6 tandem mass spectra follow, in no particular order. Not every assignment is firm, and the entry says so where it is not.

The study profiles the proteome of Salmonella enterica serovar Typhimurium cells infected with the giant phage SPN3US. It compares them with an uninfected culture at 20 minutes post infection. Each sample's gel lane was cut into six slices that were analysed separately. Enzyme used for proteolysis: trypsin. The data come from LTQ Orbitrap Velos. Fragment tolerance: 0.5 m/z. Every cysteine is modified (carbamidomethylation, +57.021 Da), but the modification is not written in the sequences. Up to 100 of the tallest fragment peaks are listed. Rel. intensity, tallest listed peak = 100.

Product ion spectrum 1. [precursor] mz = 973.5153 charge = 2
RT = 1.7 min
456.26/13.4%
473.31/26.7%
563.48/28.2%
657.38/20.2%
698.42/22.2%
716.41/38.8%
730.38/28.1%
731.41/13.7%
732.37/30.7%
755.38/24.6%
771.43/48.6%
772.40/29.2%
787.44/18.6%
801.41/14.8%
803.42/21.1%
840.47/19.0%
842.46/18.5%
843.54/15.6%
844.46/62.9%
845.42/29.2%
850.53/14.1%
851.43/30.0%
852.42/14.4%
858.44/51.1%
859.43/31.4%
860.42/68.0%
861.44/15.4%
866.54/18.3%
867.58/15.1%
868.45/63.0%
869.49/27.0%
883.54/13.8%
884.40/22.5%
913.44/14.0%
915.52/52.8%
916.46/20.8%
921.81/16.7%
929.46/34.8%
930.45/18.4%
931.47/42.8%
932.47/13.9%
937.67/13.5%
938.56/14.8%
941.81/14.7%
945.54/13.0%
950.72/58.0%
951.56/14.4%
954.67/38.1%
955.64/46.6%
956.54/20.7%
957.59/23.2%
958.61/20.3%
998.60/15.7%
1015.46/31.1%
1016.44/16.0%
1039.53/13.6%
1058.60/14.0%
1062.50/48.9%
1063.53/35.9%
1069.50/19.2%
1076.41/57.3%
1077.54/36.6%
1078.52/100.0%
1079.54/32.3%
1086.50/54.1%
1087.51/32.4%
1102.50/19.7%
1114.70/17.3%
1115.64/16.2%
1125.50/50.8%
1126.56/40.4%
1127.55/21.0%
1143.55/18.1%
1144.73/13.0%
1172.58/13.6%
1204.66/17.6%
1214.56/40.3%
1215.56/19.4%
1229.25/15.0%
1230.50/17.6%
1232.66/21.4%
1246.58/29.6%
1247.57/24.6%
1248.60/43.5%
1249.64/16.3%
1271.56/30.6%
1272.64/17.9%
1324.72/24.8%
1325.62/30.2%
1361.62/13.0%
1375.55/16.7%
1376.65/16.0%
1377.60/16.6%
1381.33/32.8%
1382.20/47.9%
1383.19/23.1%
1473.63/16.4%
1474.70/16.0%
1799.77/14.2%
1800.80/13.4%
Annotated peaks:
| m/z | ion |
|---|---|
| 473.31 | y4 |
| 732.37 | y6 +GW[Oxidation] |
| 803.42 | y7 +A |
| 860.42 | y8 +G |
| 931.47 | y9 +A |
| 1078.52 | y10 +F |
| 1248.60 | y12 +GI |
| 1377.60 | y13 +E |
| 698.42 | b6 |
| 755.38 | b7 +G |
| 868.45 | b8 +I |
| 1015.46 | b9 +F |
| 1086.50 | b10 +A |
| 1143.55 | b11 +G |
| 1214.56 | b12 +A |
| 1271.56 | b13 +G |
| 1473.63 | b14 +W[Oxidation] |
| 1799.77 | b17 +NVI |
| 657.38 | y5-H2O |
| 842.46 | y8-H2O |
| 851.43 | b8-NH3 |
| 1069.50 | b10-NH3 |
| 840.47 | a8 |
| 456.26 | b4 or y4-NH3 |
| 852.42 | b8-NH3 isotope |
| 861.44 | y8 isotope |
| 869.49 | b8 isotope |
| 932.47 | y9 isotope |
| 1016.44 | b9 isotope |
| 1079.54 | y10 isotope |
| 1087.51 | b10 isotope |
| 1144.73 | b11 isotope |
| 1215.56 | b12 isotope |
| 1249.64 | y12 isotope |
| 1272.64 | b13 isotope |
| 1474.70 | b14 isotope |
| 1800.80 | b17 isotope |
Putative peptide: IVNELEGIFAGAGW[Oxidation]NVIK (90%)
Bonds covered: 11 of 17; Order taken from the database: I1-L5, N15-I17

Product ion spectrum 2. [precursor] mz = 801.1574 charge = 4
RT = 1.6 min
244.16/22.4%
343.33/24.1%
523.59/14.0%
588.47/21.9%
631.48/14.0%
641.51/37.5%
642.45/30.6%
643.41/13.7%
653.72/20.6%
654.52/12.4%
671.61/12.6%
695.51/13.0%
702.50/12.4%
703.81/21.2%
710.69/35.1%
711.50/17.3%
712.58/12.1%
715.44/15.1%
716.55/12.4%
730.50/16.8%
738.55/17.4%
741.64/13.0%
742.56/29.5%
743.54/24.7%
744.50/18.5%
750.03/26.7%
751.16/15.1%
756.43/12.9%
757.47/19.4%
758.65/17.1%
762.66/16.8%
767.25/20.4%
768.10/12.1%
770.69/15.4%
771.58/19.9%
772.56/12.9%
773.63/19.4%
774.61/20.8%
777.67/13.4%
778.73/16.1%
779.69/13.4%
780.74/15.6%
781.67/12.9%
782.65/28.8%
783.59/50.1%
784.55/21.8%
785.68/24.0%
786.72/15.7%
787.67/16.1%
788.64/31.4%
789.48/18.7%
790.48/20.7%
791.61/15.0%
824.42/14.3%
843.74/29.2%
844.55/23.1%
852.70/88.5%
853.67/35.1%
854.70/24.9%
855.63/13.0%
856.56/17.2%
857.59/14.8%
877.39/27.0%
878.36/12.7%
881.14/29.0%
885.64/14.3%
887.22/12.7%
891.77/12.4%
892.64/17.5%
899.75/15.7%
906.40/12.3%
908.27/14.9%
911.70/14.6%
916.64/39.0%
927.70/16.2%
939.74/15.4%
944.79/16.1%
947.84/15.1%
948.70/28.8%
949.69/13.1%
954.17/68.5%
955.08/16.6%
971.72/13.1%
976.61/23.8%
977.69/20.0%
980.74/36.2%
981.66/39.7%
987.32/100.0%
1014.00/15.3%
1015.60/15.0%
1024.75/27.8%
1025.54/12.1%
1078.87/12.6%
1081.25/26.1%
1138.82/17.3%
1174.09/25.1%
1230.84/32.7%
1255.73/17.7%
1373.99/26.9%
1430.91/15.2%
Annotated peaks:
| m/z | ion |
|---|---|
| 244.16 | y2 +PK |
| 343.33 | y3 +V |
| 641.51 | y6 +GQI |
| 742.56 | y7 +T |
| 750.03 | y15++ |
| 948.70 | y19++ |
| 1014.00 | y20++ +M |
| 1078.87 | y21++ +E |
| 790.48 | b8 |
| 588.47 | b11++ +QQE |
| 710.69 | b13++ +ML |
| 852.70 | b16++ +NAV |
| 881.14 | b17++ +G |
| 916.64 | b18++ +A |
| 980.74 | b19++ +E |
| 1024.75 | b20++ +S |
| 1081.25 | b21++ +L |
| 1138.82 | b22++ +N[Deamidated] |
| 1174.09 | b23++ +A |
| 1230.84 | b24++ +L |
| 1373.99 | b27++ +TGQ |
Putative peptide: HIGPDAAQQQEMLNAVGAESLN[Deamidated]ALTGQIVPK (60%); HIGPDAAQQQEMLN[Deamidated]AVGAESLNALTGQIVPK (15%); HIGPDAAQQQEMLNAVGAESLNALTGQ[Deamidated]IVPK (10%); something else (15%)

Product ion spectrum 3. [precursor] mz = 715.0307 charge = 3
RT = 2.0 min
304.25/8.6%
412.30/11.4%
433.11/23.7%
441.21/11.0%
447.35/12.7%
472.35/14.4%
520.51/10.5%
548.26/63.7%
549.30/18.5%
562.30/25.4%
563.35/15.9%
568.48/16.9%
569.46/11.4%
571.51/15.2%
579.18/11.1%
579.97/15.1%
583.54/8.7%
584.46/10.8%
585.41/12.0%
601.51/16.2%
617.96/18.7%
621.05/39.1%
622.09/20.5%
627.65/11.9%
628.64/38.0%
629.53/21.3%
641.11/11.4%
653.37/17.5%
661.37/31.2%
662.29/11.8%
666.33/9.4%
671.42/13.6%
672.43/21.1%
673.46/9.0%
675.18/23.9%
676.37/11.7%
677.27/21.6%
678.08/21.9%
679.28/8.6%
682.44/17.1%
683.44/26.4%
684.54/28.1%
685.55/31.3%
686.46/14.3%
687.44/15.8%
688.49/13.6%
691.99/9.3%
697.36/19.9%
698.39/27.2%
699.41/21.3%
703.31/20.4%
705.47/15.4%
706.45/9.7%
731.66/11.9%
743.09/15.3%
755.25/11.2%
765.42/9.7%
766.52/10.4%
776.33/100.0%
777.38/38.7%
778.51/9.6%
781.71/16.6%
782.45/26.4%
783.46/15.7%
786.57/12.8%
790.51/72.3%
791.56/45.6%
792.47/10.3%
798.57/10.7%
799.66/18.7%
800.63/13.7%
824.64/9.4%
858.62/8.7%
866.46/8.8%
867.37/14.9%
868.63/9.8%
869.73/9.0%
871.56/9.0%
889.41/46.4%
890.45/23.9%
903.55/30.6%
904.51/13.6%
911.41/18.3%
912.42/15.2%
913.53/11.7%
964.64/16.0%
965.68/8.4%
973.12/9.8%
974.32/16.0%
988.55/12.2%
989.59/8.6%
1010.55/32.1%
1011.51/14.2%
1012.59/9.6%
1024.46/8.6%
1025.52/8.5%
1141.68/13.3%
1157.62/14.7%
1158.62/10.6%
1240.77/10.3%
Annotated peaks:
| m/z | ion |
|---|---|
| 562.30 | y4 |
| 790.51 | y6 +DI |
| 903.55 | y7 +L |
| 866.46 | y15++ |
| 973.12 | y17++ +NV |
| 412.30 | b4 |
| 683.44 | b7 +GDV |
| 782.45 | b8 +V |
| 1010.55 | b10 +EV |
| 1141.68 | b11 +M |
| 571.51 | b11++ |
| 1240.77 | b12 +V |
| 621.05 | b12++ |
| 765.42 | b8-NH3 |
| 783.46 | b8 isotope |
| 904.51 | y7 isotope |
| 1011.51 | b10 isotope |
Putative peptide: VVNVGDVVEVMVLDIDEE[Methyl]R (25%); VVNVGDVVEVMVLDIDE[Methyl]ER (20%); VVNVGDVVEVMVLD[Methyl]IDEER (15%); VVNVGDVVE[Methyl]VMVLDIDEER (15%); something else (25%)

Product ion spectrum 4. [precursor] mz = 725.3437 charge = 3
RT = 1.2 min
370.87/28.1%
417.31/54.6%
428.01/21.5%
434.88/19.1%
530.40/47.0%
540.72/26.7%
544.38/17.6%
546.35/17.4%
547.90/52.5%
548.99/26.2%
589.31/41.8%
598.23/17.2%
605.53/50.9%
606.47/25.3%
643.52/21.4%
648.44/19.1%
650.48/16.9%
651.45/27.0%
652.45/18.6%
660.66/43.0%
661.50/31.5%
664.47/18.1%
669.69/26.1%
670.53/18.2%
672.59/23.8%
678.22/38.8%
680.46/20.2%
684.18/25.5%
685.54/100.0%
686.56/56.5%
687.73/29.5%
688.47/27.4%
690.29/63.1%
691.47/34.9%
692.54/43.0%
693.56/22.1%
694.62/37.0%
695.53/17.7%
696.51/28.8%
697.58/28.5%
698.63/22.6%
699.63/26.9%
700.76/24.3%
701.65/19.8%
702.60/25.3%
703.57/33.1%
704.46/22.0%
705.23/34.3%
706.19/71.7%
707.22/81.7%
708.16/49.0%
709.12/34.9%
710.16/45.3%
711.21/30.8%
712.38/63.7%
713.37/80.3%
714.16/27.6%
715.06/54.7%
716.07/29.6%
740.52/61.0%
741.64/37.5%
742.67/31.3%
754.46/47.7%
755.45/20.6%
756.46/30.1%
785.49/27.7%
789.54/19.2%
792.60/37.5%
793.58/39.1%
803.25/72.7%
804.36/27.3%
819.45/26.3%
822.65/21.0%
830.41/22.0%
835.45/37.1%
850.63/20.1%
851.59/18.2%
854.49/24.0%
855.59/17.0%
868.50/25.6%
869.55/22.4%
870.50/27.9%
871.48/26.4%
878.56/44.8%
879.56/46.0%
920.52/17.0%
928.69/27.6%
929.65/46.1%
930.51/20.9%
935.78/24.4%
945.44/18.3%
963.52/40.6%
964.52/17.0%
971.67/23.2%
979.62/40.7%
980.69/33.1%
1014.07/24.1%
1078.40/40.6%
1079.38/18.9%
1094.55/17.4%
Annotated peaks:
| m/z | ion |
|---|---|
| 417.31 | y3 +LER |
| 530.40 | y4 +I |
| 643.52 | y5 +I |
| 740.52 | y6 +P |
| 854.49 | y7 +N |
| 428.01 | y7++ |
| 793.58 | y13++ |
| 589.31 | b6 |
| 690.29 | b7 +T |
| 963.52 | b9 +LC |
| 1078.40 | b10 +D |
| 945.44 | b9-H2O |
| 879.56 | b16++ or y15++ |
| 691.47 | b7 isotope |
| 741.64 | y6 isotope |
| 855.59 | y7 isotope |
| 964.52 | b9 isotope |
| 1079.38 | b10 isotope |
Putative peptide: DVTTGDTLCDP[Oxidation]ENPIILER (65%); DVTTGDTLCDPENP[Oxidation]IILER (5%); something else (30%)

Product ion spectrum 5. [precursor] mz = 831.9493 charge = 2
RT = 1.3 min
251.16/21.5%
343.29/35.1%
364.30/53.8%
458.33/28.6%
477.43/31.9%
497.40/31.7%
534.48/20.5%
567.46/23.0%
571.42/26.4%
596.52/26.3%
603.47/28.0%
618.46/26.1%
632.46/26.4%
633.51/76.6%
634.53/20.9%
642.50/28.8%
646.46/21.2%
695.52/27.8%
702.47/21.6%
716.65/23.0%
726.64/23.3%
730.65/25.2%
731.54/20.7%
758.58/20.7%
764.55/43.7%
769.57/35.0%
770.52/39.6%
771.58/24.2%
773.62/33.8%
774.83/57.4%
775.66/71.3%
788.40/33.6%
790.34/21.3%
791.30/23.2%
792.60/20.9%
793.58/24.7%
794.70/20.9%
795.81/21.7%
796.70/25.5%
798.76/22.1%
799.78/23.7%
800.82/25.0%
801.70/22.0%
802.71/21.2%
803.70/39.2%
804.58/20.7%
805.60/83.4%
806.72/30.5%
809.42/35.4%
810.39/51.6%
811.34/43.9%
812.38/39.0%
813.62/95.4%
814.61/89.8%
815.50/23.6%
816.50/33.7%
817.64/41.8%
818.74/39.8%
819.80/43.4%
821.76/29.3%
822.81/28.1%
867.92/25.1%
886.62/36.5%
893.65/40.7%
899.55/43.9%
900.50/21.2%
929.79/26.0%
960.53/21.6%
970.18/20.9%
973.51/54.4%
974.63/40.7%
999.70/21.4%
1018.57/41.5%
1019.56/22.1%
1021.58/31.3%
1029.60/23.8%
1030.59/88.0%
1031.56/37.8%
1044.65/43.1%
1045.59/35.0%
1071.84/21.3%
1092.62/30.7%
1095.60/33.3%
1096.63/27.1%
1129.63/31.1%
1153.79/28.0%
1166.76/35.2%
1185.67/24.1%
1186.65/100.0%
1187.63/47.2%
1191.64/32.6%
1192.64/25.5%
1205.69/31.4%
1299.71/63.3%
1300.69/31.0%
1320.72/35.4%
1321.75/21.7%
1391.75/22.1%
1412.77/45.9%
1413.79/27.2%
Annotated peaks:
| m/z | ion |
|---|---|
| 343.29 | y3 +APR |
| 458.33 | y4 +N[Deamidated] |
| 571.42 | y5 +I |
| 642.50 | y6 +A |
| 770.52 | y7 +Q |
| 899.55 | y8 +E |
| 1030.59 | y9 +M |
| 1129.63 | y10 +V |
| 1186.65 | y11 +G |
| 1299.71 | y12 +L |
| 1412.77 | y13 +I |
| 775.66 | y14++ +H |
| 251.16 | b2 +LH |
| 364.30 | b3 +I |
| 477.43 | b4 +L |
| 534.48 | b5 +G |
| 633.51 | b6 +V |
| 764.55 | b7 +M |
| 893.65 | b8 +E |
| 1021.58 | b9 +Q |
| 1092.62 | b10 +A |
| 1205.69 | b11 +I |
| 603.47 | b11++ |
| 1320.72 | b12 +N[Deamidated] |
| 1391.75 | b13 +A |
| 634.53 | b6 isotope |
| 771.58 | y7 isotope |
| 900.50 | y8 isotope |
| 1031.56 | y9 isotope |
| 1187.63 | y11 isotope |
| 1300.69 | y12 isotope |
| 1321.75 | b12 isotope |
| 1413.79 | y13 isotope |
Putative peptide: LHILGVMEQAIN[Deamidated]APR (99%)
Bonds covered: 13 of 14; Order taken from the database: P14-R15

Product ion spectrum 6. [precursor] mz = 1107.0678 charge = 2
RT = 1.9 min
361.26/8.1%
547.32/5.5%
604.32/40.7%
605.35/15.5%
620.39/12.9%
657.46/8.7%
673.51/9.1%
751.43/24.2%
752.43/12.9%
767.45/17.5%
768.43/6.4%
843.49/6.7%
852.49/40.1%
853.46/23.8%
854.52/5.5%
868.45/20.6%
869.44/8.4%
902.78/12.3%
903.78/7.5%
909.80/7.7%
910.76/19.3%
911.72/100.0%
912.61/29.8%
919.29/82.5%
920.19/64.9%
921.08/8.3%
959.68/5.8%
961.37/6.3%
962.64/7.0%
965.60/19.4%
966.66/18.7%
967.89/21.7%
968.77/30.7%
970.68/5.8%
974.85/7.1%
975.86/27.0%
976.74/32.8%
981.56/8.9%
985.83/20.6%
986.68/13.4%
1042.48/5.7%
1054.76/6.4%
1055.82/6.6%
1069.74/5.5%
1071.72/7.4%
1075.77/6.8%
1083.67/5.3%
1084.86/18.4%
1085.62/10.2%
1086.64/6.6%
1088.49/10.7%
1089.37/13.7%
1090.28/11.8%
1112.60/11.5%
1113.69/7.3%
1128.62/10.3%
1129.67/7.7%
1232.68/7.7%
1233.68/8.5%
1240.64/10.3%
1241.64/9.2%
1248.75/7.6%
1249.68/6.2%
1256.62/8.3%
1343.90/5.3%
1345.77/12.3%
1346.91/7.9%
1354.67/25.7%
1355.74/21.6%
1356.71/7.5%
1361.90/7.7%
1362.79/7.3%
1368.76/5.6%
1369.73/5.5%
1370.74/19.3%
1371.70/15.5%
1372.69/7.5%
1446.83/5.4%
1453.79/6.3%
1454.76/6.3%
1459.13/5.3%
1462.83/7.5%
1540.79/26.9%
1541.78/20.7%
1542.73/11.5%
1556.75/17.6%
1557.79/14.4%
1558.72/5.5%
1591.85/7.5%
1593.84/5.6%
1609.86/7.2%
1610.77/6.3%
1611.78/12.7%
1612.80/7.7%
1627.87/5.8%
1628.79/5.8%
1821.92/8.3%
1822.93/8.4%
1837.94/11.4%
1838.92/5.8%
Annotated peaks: nothing assigned
Putative peptide: not identified